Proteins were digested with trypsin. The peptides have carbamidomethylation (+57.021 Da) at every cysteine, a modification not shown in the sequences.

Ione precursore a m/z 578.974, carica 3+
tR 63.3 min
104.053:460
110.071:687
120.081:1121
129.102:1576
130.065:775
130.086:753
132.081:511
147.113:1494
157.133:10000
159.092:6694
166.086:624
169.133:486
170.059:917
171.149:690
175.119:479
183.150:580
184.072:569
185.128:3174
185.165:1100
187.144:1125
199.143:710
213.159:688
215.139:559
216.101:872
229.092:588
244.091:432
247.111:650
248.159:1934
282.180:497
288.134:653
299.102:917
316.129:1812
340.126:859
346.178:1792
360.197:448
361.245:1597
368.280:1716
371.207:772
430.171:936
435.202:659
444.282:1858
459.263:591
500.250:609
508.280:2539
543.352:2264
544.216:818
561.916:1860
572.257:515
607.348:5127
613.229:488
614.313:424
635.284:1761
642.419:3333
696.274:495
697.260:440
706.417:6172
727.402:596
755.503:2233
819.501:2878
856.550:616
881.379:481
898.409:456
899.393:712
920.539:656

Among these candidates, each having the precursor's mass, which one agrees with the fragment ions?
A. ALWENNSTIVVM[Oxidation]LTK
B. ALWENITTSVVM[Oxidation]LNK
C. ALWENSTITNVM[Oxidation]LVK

ALWENNSTIVVM[Oxidation]LTK, choice A. b and y ion matches: 10 for A, 4 for B and 4 for C.

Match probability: 0.99
What each peak is:
ion	m/z
M immonium	104.053
y1-H2O	129.102
y1-NH3	130.086
y1	147.113
a2	157.133
W immonium	159.092
int VV-CO	171.149
b2	185.128
int IV-CO	185.165
int TI-CO	187.144
int VV	199.143
int IV	213.159
int TI	215.139
int NN	229.092
int EN	244.091
int VM[Oxidation]	247.111
y2	248.159
int WE-CO	288.134
int WE	316.129
int VVM[Oxidation]	346.178
int VM[Oxidation]L	360.197
y3	361.245
b3	371.207
int WEN	430.171
y4-CH4SO	444.282
int IVVM[Oxidation]	459.263
b4	500.250
y4	508.280
y5-CH4SO	543.352
int WENN	544.216
y5	607.348
y6-CH4SO	642.419
y6	706.417
y7-CH4SO	755.503
y7	819.501
y8-CH4SO	856.550
b8-H2O	898.409
b8-NH3	899.393